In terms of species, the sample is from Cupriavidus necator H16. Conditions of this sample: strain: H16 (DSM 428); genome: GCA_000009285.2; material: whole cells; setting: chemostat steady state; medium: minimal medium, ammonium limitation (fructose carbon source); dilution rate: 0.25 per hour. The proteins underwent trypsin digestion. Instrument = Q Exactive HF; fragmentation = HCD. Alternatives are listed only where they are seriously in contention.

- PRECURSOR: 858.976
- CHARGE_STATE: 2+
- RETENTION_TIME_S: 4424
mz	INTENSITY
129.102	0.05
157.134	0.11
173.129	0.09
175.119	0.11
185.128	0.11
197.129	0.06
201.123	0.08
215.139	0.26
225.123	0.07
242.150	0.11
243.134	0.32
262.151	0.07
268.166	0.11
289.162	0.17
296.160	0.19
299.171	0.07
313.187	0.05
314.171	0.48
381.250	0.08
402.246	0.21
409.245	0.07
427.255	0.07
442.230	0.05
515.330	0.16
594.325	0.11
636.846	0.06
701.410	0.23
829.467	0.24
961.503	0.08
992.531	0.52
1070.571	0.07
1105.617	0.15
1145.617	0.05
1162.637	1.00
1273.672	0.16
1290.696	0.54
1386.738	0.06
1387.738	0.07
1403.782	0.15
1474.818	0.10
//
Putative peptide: ELALQGLYQWLLNR (confidence 0.99)
Molecular formula: C80H125N21O21; Intensity explained: 86%; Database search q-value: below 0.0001; Protein: Transcription antitermination protein NusB (nusB, Q0K7T8); Species: Cupriavidus necator; Measured neutral mass: 1715.937 Da; Stretches of unproven order: E1-L2
Ions assigned:
* 1162.637 = y9
* 1290.696 = y10
* 992.531 = y7
* 314.171 = b3
* 243.134 = b2
* 215.139 = a2
* 829.467 = y6
* 701.410 = y5
* 402.246 = y3
* 296.160 = b3-H2O
* 289.162 = y2
* 515.330 = y4
* 1273.672 = y10-NH3
* 1105.617 = y8
* 1403.782 = y11
* 185.128 = int LA
* 242.150 = int LQ
* 594.325 = b6-H2O
* 157.134 = int LA-CO
* 175.119 = y1
* 1474.818 = y12
* 225.123 = b2-H2O
* 427.255 = b4
* 299.171 = int LQG
* 409.245 = b4-H2O
* 313.187 = int ALQ
* 1145.617 = y9-NH3